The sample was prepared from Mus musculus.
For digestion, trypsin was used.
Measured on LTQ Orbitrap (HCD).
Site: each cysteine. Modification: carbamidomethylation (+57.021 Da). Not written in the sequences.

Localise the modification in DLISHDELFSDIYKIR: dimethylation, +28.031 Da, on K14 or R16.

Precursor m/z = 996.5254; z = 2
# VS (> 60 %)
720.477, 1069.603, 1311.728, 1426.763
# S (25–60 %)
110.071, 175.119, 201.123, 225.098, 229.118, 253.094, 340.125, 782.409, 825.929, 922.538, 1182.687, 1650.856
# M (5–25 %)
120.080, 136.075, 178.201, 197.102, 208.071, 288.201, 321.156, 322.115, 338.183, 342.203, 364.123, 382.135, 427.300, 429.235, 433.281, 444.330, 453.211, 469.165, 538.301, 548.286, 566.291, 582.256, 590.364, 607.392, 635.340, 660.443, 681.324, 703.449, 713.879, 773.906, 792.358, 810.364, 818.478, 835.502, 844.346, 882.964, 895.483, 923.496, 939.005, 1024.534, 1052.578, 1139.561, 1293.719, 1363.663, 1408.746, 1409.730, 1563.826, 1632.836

K14 carries the modification: DLISHDELFSDIYK[+28.0313]IR. Modification at K14 explains y1 at 175.119 and y2 at 288.201; modification at R16 does not.

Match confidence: highly likely
Peaks accounted for:
720.477	y5
1426.763	y11
1069.603	y8
1311.728	y10
201.123	a2
1182.687	y9
229.118	b2
110.071	imm. H
922.538	y7
225.098	SH internal
175.119	y1
782.409	y12++
1650.856	y13
340.125	SHD internal
825.929	y13++
253.094	HD internal
1563.826	y12
681.324	b6
469.165	SHDE internal
810.364	b7
1293.719	y10-H2O
835.502	y6
607.392	y4
197.102	SH-CO internal
382.135	HDE internal
444.330	y3
288.201	y2
1409.730	y11-NH3
703.449	y5-NH3
453.211	ISHD internal
342.203	b3
120.080	imm. F
364.123	HDE-H2O internal
1632.836	y13-H2O
939.005	y15++
322.115	SHD-H2O internal
548.286	b5-H2O
433.281	IYK[+28.0313] internal
1408.746	y11-H2O
1052.578	y8-NH3
792.358	b7-H2O
713.879	y11++
136.075	imm. Y
590.364	y4-NH3
773.906	y12-NH3++
538.301	a5
427.300	y3-NH3
818.478	y6-NH3
566.291	b5
338.183	ISH internal
429.235	b4